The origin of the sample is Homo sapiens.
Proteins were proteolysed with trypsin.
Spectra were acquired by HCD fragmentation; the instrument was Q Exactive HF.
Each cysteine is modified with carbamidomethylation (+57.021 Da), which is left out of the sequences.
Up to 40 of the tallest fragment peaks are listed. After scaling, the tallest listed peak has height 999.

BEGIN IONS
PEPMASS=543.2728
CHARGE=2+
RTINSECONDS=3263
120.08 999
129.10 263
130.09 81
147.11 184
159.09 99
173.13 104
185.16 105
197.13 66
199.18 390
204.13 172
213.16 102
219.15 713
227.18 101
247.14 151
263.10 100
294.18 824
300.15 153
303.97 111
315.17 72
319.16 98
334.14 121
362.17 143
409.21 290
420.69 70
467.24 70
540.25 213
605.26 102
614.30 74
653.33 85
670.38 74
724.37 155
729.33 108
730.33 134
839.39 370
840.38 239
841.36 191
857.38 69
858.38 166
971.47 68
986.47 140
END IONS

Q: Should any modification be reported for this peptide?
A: Yes, it bears deamidation on N7.

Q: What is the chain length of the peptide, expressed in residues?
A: The peptide has 9 residues.

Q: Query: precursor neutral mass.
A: By the relation M = (m/z − 1.00728) × 2, M is 1084.531 Da.

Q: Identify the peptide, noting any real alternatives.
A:
1) VFDAIMN[Deamidated]FK: 0.99

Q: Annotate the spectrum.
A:
imm. F 120.08
y1-H2O 129.10
y1-NH3 130.09
y1 147.11
a2 219.15
b2 247.14
internal FD 263.10
y2 294.18
internal DAI 300.15
internal FDA 334.14
b3 362.17
y3 409.21
y4 540.25
y5 653.33
y6 724.37
y7 839.39
y8 986.47

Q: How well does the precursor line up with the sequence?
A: The calculated value is m/z 543.2704, and the resulting error is +4.4 ppm.